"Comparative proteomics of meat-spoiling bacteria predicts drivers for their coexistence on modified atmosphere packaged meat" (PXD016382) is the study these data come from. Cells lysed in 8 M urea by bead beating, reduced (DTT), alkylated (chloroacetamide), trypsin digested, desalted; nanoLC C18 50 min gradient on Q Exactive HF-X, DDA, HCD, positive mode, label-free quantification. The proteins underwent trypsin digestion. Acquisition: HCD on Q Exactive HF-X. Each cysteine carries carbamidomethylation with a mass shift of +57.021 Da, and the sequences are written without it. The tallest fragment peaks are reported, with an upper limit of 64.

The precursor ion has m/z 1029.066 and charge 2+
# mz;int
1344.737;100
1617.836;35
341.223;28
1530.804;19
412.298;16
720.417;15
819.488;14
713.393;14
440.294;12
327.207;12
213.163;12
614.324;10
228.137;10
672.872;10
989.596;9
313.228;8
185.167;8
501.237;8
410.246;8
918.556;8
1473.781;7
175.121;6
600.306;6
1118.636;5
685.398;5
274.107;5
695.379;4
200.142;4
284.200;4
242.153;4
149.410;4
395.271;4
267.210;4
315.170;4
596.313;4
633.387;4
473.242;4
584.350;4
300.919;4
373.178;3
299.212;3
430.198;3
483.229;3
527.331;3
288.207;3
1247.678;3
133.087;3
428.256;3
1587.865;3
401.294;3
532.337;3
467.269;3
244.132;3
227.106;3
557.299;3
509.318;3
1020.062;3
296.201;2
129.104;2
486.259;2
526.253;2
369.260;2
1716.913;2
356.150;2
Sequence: VLAGVSGEPEEAVVSTMLLR
Reliability: high, 99%
Molecular formula: C89H153N23O30S
Calculated monoisotopic mass: 2056.0874 Da
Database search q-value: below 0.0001
Species: Carnobacterium divergens
Order not shown by the fragments: V1-L2
Labelled peaks:
1344.737,y12
1617.836,y15
341.223,b4
1530.804,y14
412.298,a5
720.417,y6
819.488,y7
713.393,b8
440.294,b5
213.163,b2
228.137,internal AGV
672.872,y12++
989.596,y9
313.228,a4
185.167,a2
918.556,y8
1473.781,y13
175.121,y1
1118.636,y10
685.398,a8
274.107,internal SGE
695.379,b8-H2O
284.200,b3
242.153,internal LAG
315.170,internal AGVS
633.387,y5
584.350,b7
373.178,internal VSGE
527.331,b6
288.207,y2
1247.678,y11
401.294,y3
532.337,y4
244.132,internal GVS
227.106,internal EP
509.318,b6-H2O
1020.062,prec-H2O++
1716.913,y16
356.150,internal EPE